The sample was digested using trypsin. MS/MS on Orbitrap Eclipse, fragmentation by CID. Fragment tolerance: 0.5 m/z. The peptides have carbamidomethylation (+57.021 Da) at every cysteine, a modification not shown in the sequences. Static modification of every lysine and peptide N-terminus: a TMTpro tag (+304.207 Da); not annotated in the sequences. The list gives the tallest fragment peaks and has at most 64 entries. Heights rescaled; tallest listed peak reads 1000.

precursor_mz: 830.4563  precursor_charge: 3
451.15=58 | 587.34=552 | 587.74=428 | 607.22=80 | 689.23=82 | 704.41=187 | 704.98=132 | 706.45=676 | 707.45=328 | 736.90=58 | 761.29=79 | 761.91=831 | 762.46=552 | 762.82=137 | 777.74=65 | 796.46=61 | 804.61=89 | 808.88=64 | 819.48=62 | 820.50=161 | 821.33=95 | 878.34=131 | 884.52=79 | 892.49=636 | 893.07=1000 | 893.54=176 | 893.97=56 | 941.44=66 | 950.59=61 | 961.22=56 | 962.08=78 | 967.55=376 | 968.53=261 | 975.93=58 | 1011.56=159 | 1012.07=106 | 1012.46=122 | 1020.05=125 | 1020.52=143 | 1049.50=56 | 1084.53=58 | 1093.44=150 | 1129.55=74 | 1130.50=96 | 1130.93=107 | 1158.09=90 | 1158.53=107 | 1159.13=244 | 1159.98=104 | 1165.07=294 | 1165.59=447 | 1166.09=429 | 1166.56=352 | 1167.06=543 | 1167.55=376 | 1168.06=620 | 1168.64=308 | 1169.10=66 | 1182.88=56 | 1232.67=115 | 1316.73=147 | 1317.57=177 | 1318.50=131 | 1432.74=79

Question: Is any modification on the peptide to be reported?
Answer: Modifications to report: none.

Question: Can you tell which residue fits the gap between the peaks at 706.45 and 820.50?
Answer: The two peaks differ by 114.05; this matches asparagine (N), residue mass 114.04.

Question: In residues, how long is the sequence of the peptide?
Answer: The peptide has 14 residues.

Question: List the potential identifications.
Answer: YTGKDYADFNPSAK
Probability: 0.99

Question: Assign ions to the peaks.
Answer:
761.91	b8++
706.45	y4
892.49	b10++
587.34	b5++
967.55	y6
707.45	y4 iso1
968.53	y6 iso1
704.41	b7++
820.50	y5
1316.73	y9
1020.05	b13++
821.33	y5 iso1
950.59	y6-NH3
451.15	y1
961.22	y12++

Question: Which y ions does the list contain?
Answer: y1, y4, y5, y6, y9 and y12.

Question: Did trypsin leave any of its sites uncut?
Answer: 1 in total, after K4.